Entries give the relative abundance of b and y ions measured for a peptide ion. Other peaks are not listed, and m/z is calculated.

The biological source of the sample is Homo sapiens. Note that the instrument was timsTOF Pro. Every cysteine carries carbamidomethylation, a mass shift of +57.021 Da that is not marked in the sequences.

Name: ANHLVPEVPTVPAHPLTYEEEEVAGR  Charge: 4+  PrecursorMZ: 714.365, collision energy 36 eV
<pre>
- m/z 303.178: 34 (y3)
- m/z 323.146: 76 (b3)
- m/z 381.201: 47 (b7++)
- m/z 402.246: 31 (y4)
- m/z 430.735: 41 (b8++)
- m/z 436.230: 70 (b4)
- m/z 531.289: 39 (y5)
- m/z 535.299: 91 (b5)
- m/z 632.352: 15 (b6)
- m/z 648.309: 12 (y11++)
- m/z 660.331: 13 (y6)
- m/z 696.836: 38 (y12++)
- m/z 761.394: 100 (b7)
- m/z 765.365: 19 (y13++)
- m/z 789.374: 20 (y7)
- m/z 849.410: 47 (y15++)
- m/z 860.462: 30 (b8)
- m/z 898.944: 28 (y16++)
- m/z 918.416: 13 (y8)
- m/z 949.468: 13 (y17++)
- m/z 997.995: 66 (y18++)
- m/z 1081.480: 14 (y9)
- m/z 1227.103: 3 (b22++)
- m/z 1295.611: 20 (y11)
- m/z 1392.664: 11 (y12)
</pre>

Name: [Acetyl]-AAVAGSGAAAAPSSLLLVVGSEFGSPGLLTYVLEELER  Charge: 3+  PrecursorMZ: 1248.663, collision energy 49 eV
<pre>
- m/z 284.160: 74 (b3)
- m/z 355.198: 69 (b4)
- m/z 412.219: 73 (b5)
- m/z 417.246: 85 (y3)
- m/z 499.251: 100 (b6)
- m/z 556.273: 55 (b7)
- m/z 627.310: 56 (b8)
- m/z 675.331: 40 (y5)
- m/z 698.347: 58 (b9)
- m/z 766.422: 6 (y13++)
- m/z 769.384: 27 (b10)
- m/z 788.415: 59 (y6)
- m/z 840.421: 51 (b11)
- m/z 887.483: 84 (y7)
- m/z 911.983: 18 (y16++)
- m/z 1050.547: 42 (y8)
- m/z 1151.594: 16 (y9)
- m/z 1452.784: 56 (y27++)
</pre>

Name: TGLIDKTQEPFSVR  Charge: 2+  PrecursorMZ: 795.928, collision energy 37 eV
<pre>
- m/z 272.160: 100 (b3)
- m/z 500.271: 92 (b5)
- m/z 508.288: 35 (y4)
- m/z 605.341: 73 (y5)
- m/z 628.366: 79 (b6)
- m/z 729.414: 66 (b7)
- m/z 734.383: 73 (y6)
- m/z 857.473: 56 (b8)
- m/z 862.442: 63 (y7)
- m/z 963.489: 64 (y8)
- m/z 986.515: 74 (b9)
- m/z 1091.584: 41 (y9)
- m/z 1206.611: 49 (y10)
- m/z 1319.695: 76 (y11)
</pre>

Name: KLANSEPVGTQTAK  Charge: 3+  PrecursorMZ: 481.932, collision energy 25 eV
<pre>
- m/z 218.150: 41 (y2)
- m/z 319.198: 26 (y3)
- m/z 322.174: 60 (b6++)
- m/z 401.227: 49 (y8++)
- m/z 427.266: 22 (b4)
- m/z 447.256: 61 (y4)
- m/z 514.298: 68 (b5)
- m/z 548.304: 42 (y5)
- m/z 566.286: 42 (y11++)
- m/z 605.325: 100 (y6)
- m/z 643.341: 97 (b6)
- m/z 704.394: 25 (y7)
- m/z 740.394: 25 (b7)
- m/z 801.446: 73 (y8)
- m/z 896.484: 25 (b9)
- m/z 1125.590: 22 (b11)
</pre>

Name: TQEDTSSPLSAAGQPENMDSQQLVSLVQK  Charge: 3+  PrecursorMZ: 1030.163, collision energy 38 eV
<pre>
- m/z 230.114: 33 (b2)
- m/z 275.171: 56 (y2)
- m/z 359.156: 34 (b3)
- m/z 374.240: 72 (y3)
- m/z 474.183: 22 (b4)
- m/z 487.324: 28 (y4)
- m/z 521.816: 45 (y9++)
- m/z 574.356: 67 (y5)
- m/z 575.231: 32 (b5)
- m/z 662.263: 44 (b6)
- m/z 673.424: 85 (y6)
- m/z 688.366: 25 (y12++)
- m/z 749.295: 49 (b7)
- m/z 786.508: 38 (y7)
- m/z 846.348: 29 (b8)
- m/z 858.435: 100 (y15++)
- m/z 914.567: 24 (y8)
- m/z 922.465: 54 (y16++)
- m/z 950.975: 78 (y17++)
- m/z 959.432: 78 (b9)
- m/z 986.494: 46 (y18++)
- m/z 1022.012: 43 (y19++)
- m/z 1042.625: 8 (y9)
- m/z 1046.464: 24 (b10)
- m/z 1065.528: 44 (y20++)
- m/z 1117.501: 50 (b11)
- m/z 1122.070: 45 (y21++)
- m/z 1129.658: 26 (y10)
- m/z 1170.597: 25 (y22++)
- m/z 1188.538: 20 (b12)
- m/z 1244.684: 28 (y11)
- m/z 1245.559: 30 (b13)
- m/z 1373.618: 55 (b14)
- m/z 1375.725: 23 (y12)
- m/z 1489.768: 15 (y13)
</pre>

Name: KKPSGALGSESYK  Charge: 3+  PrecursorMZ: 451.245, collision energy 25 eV
<pre>
- m/z 310.176: 47 (y2)
- m/z 370.227: 34 (b8++)
- m/z 392.198: 31 (y7++)
- m/z 397.208: 37 (y3)
- m/z 498.303: 21 (b5)
- m/z 526.251: 44 (y4)
- m/z 569.341: 42 (b6)
- m/z 612.317: 48 (y12++)
- m/z 613.283: 35 (y5)
- m/z 670.304: 100 (y6)
- m/z 682.425: 44 (b7)
- m/z 739.446: 18 (b8)
- m/z 783.388: 30 (y7)
</pre>

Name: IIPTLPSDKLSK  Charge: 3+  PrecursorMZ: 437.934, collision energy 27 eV
<pre>
- m/z 339.195: 62 (y6++)
- m/z 387.721: 96 (y7++)
- m/z 444.263: 82 (y8++)
- m/z 475.324: 60 (y4)
- m/z 590.351: 43 (y5)
- m/z 677.383: 61 (y6)
- m/z 774.436: 100 (y7)
- m/z 887.520: 77 (y8)
- m/z 988.567: 16 (y9)
</pre>

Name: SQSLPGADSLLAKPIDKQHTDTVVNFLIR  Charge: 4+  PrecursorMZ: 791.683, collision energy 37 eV
<pre>
- m/z 216.098: 55 (b2)
- m/z 288.203: 38 (y2)
- m/z 303.130: 100 (b3)
- m/z 401.287: 40 (y3)
- m/z 513.267: 14 (b5)
- m/z 657.862: 46 (y11++)
- m/z 662.398: 44 (y5)
- m/z 761.467: 86 (y6)
- m/z 785.939: 60 (y13++)
- m/z 843.452: 48 (y14++)
- m/z 860.535: 23 (y7)
- m/z 899.994: 66 (y15++)
- m/z 948.521: 56 (y16++)
- m/z 961.583: 44 (y8)
- m/z 1012.568: 42 (y17++)
- m/z 1048.087: 24 (y18++)
- m/z 1076.610: 67 (y9)
- m/z 1104.629: 34 (y19++)
- m/z 1140.589: 43 (b12)
- m/z 1161.171: 37 (y20++)
- m/z 1177.658: 61 (y10)
- m/z 1204.687: 41 (y21++)
- m/z 1308.685: 14 (b25++)
</pre>

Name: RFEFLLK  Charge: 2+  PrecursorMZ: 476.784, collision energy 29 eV
<pre>
- m/z 260.197: 32 (y2)
- m/z 433.219: 92 (b3)
- m/z 520.349: 26 (y4)
- m/z 580.288: 81 (b4)
- m/z 649.392: 21 (y5)
- m/z 693.372: 100 (b5)
- m/z 796.460: 28 (y6)
- m/z 806.456: 49 (b6)
</pre>

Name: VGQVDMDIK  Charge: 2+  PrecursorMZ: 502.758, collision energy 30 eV
<pre>
- m/z 260.197: 33 (y2)
- m/z 285.156: 44 (b3)
- m/z 375.224: 80 (y3)
- m/z 506.264: 43 (y4)
- m/z 621.291: 67 (y5)
- m/z 720.360: 33 (y6)
- m/z 905.440: 100 (y8)
</pre>

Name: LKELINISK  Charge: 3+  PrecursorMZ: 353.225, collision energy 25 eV
<pre>
- m/z 234.145: 53 (y2)
- m/z 242.186: 45 (b2)
- m/z 344.224: 41 (y6++)
- m/z 347.229: 45 (y3)
- m/z 371.229: 87 (b3)
- m/z 456.282: 27 (b8++)
- m/z 461.272: 100 (y4)
- m/z 484.313: 64 (b4)
- m/z 711.440: 13 (b6)
</pre>

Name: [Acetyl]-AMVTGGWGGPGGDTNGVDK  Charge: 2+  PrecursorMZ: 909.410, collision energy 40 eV
<pre>
- m/z 245.095: 80 (b2)
- m/z 262.140: 47 (y2)
- m/z 344.164: 72 (b3)
- m/z 361.208: 44 (y3)
- m/z 418.230: 46 (y4)
- m/z 445.212: 100 (b4)
- m/z 502.233: 35 (b5)
- m/z 532.273: 59 (y5)
- m/z 559.254: 77 (b6)
- m/z 633.320: 37 (y6)
- m/z 745.334: 32 (b7)
- m/z 748.347: 60 (y7)
- m/z 802.355: 42 (b8)
- m/z 805.369: 15 (y8)
- m/z 859.377: 34 (b9)
- m/z 862.390: 36 (y9)
- m/z 959.443: 85 (y10)
- m/z 1016.464: 53 (y11)
- m/z 1073.486: 35 (y12)
- m/z 1259.565: 43 (y13)
- m/z 1316.587: 26 (y14)
- m/z 1373.608: 53 (y15)
- m/z 1457.611: 22 (b16)
- m/z 1474.656: 15 (y16)
</pre>

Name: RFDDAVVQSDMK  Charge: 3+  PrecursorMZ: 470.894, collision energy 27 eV
<pre>
- m/z 278.153: 34 (y2)
- m/z 304.177: 53 (b2)
- m/z 393.180: 25 (y3)
- m/z 419.204: 46 (b3)
- m/z 480.212: 53 (y4)
- m/z 534.231: 100 (b4)
- m/z 605.268: 89 (b5)
- m/z 608.271: 69 (y5)
- m/z 704.336: 38 (b6)
- m/z 707.339: 35 (y6)
- m/z 803.405: 29 (b7)
- m/z 806.408: 30 (y7)
- m/z 992.472: 20 (y9)
</pre>

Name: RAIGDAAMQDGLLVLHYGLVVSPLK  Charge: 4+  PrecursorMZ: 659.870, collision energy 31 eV
<pre>
- m/z 292.661: 59 (b6++)
- m/z 357.250: 64 (y3)
- m/z 398.251: 31 (b4)
- m/z 444.282: 41 (y4)
- m/z 513.278: 28 (b5)
- m/z 515.243: 97 (b10++)
- m/z 543.350: 29 (y5)
- m/z 584.315: 53 (b6)
- m/z 613.369: 50 (y11++)
- m/z 642.419: 47 (y6)
- m/z 655.352: 100 (b7)
- m/z 662.903: 40 (y12++)
- m/z 719.445: 49 (y13++)
- m/z 786.393: 25 (b8)
- m/z 804.498: 77 (y15++)
- m/z 812.524: 46 (y8)
- m/z 862.011: 42 (y16++)
- m/z 926.041: 25 (y17++)
- m/z 1112.646: 25 (y10)
- m/z 1199.584: 15 (b12)
</pre>